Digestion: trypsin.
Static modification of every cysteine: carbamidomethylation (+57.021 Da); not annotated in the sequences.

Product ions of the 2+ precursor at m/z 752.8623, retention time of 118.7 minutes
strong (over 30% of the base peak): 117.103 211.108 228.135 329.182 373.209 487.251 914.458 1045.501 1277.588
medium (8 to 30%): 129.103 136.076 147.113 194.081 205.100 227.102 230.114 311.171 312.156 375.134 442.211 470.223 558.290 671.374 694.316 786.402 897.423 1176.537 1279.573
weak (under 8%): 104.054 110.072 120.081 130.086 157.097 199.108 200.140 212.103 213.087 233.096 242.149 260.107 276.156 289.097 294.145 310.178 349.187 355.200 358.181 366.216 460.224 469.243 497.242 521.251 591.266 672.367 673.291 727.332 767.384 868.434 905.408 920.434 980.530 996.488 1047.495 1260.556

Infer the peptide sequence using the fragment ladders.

The neutral mass is 1503.710 Da for the 2+ precursor at m/z 752.8623.

y series (read from the C-terminus; start 19.018, water plus a proton):
y1 147.113: +128.095 = K
y2 276.156: +129.043 = E
y3 373.209: +97.053 = P
y4 487.251: +114.042 = N
y5 558.290: +71.039 = A
y6 671.374: +113.084 = L/I
y7 786.402: +115.028 = D
y8 914.458: +128.056 = Q
y9 1045.501: +131.043 = M
y10 1176.537: +131.036 = M
y11 1277.588: +101.051 = T
Taking the last y ion from MH+ leaves 227.13 = possibly A + R, or L/I + N, or Q + V

b ions: N-terminus first, starting mass one proton (1.007):
b2 228.135: +227.128 = possibly A + R, or L/I + N, or Q + V
b3 329.182: +101.047 = T
b4 460.224: +131.042 = M
b5 591.266: +131.042 = M

Result: [gap 227.128]TMMQDLANPEK, incomplete where a mass is shown. L is written for L/I.

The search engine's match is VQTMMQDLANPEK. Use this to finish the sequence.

VQ accounts for the 227.128 gap (calc. 227.127).
Whole peptide: calculated 1503.706 Da, measured 1503.710.

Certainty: 99%
Peaks accounted for: 104.054 = M immonium; 129.103 = y1-H2O; 130.086 = y1-NH3; 147.113 = y1; 199.108 = int. PE-CO; 200.140 = a2; 205.100 = int. TM-CO; 211.108 = b2-NH3; 212.103 = int. NP; 227.102 = int. PE; 228.135 = b2; 230.114 = int. QT; 233.096 = int. TM; 260.107 = int. MQ; 276.156 = y2; 311.171 = b3-H2O; 312.156 = b3-NH3; 329.182 = b3; 355.200 = y3-H2O; 373.209 = y3; 375.134 = int. MQD; 442.211 = b4-H2O; 460.224 = b4; 469.243 = y4-H2O; 470.223 = y4-NH3; 487.251 = y4; 558.290 = y5; 591.266 = b5; 671.374 = y6; 694.316 = y12-H2O++; 786.402 = y7; 897.423 = y8-NH3; 914.458 = y8; 1045.501 = y9; 1176.537 = y10; 1260.556 = y11-NH3; 1277.588 = y11